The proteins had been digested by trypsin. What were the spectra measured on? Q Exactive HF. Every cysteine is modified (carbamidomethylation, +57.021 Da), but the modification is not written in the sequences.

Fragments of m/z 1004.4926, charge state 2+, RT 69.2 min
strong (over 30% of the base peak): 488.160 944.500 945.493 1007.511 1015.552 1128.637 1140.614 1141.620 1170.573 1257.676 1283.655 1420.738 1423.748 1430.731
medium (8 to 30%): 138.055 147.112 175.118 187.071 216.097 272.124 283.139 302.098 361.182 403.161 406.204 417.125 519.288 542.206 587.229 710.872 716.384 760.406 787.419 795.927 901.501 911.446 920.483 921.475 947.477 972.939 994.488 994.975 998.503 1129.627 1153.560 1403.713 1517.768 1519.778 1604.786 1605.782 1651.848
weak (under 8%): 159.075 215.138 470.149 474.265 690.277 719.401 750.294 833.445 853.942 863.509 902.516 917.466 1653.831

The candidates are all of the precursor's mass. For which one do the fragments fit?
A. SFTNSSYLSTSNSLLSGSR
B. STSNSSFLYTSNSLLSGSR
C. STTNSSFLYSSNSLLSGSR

Option C. b and y ion matches: 6 for A, 6 for B and 12 for C.

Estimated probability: 0.90
Fragment annotation: 175.12: y1+; 272.12: b3-H2O+; 406.20: y4+; 519.29: y5+; 719.40: y7+; 833.45: y8+; 920.48: y9+; 1007.51: y10+; 1170.57: y11+; 1283.66: y12+; 1430.73: y13+; 1517.77: y14+; 1604.79: y15+; 1605.78: y15+ isotope
Another precursor seems to contribute: DADDAVYELNGKELLGER, charge 2, m/z 1003.99; its peaks: 187.07: b2+; 302.10: b3+; 361.18: y3+; 417.13: b4+; 474.27: y4+; 488.16: b5+; 587.23: b6+; 750.29: b7+; 1015.55: y9+; 1128.64: y10+; 1257.68: y11+; 1420.74: y12+